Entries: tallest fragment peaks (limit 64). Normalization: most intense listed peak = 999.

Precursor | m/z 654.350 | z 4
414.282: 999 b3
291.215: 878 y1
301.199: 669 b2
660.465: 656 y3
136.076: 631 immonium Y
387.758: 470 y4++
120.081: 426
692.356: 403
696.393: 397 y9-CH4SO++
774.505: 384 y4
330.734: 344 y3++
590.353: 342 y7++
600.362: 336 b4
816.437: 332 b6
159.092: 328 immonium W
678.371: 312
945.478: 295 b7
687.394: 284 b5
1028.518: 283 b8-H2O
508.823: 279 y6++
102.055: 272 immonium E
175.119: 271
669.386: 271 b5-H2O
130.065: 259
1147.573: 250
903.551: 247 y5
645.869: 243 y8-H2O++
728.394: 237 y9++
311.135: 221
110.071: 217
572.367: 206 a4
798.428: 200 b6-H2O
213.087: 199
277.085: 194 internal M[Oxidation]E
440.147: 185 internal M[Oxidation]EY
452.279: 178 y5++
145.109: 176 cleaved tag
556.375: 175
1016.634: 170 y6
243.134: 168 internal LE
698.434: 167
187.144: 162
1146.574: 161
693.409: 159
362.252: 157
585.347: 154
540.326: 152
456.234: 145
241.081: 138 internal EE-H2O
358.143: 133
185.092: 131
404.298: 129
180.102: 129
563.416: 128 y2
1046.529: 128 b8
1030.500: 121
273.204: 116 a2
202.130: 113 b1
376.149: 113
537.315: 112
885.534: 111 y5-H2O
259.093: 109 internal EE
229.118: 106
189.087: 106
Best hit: [iTRAQ4plex]-GVIWSEETLM[Oxidation]EYLENPK[iTRAQ4plex]K[iTRAQ4plex]
ID confidence: 99%
Modifications: an iTRAQ 4-plex tag on the N-terminus, oxidation on M10, an iTRAQ 4-plex tag on K17 and an iTRAQ 4-plex tag on K18
Share of listed intensity explained: 69%
Backbone bonds with an ion: 16 of 17
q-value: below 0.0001
Order not shown by the fragments: M10-E11

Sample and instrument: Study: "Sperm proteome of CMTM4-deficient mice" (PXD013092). The biological source of the sample is Mus musculus. Sample details: material: sperm; itraq mix: Cmtm4 knockout and wild type. Proteins were cut into peptides with trypsin. Recorded on Q Exactive.